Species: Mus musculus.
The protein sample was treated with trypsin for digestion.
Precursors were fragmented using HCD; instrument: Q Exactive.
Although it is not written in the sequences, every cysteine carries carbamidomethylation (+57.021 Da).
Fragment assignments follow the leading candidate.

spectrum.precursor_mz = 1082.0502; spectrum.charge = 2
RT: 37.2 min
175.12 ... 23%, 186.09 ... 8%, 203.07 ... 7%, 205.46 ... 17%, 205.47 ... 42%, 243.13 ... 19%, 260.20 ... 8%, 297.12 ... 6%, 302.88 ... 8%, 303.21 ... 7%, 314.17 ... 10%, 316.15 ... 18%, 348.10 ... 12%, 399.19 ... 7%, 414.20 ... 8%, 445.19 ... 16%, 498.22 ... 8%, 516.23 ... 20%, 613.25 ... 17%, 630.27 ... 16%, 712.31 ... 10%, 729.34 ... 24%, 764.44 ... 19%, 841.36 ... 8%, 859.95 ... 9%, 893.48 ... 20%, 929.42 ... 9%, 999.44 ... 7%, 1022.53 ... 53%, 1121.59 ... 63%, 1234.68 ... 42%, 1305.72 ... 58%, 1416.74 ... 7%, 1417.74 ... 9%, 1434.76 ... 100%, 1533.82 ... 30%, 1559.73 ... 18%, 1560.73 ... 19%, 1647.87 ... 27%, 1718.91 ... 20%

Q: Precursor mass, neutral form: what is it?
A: 2162.086 Da, where the mass equals 2 times (m/z − 1.00728).

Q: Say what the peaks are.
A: y1 175.12 | int(AN) 186.09 | b2 203.07 | int(LE) 243.13 | y2 303.21 | int(LEA) 314.17 | b3 316.15 | int(EANV) 414.20 | b4 445.19 | b5-H2O 498.22 | b5 516.23 | b6-NH3 613.25 | b6 630.27 | b7-NH3 712.31 | b7 729.34 | y6 764.44 | b8-NH3 841.36 | y15²⁺ 859.95 | y7 893.48 | b9 929.42 | y8 1022.53 | y9 1121.59 | y10 1234.68 | y11 1305.72 | y12-H2O 1416.74 | y12-NH3 1417.74 | y12 1434.76 | y13 1533.82 | y14 1647.87 | y15 1718.91

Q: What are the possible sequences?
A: SDLEANVEALVEESNFLKR
Assignment confidence: almost certain, 99%

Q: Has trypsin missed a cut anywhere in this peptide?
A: 1, after K18.

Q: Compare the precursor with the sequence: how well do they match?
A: With a calculated m/z of 1082.0500, the error comes to +0.1 ppm.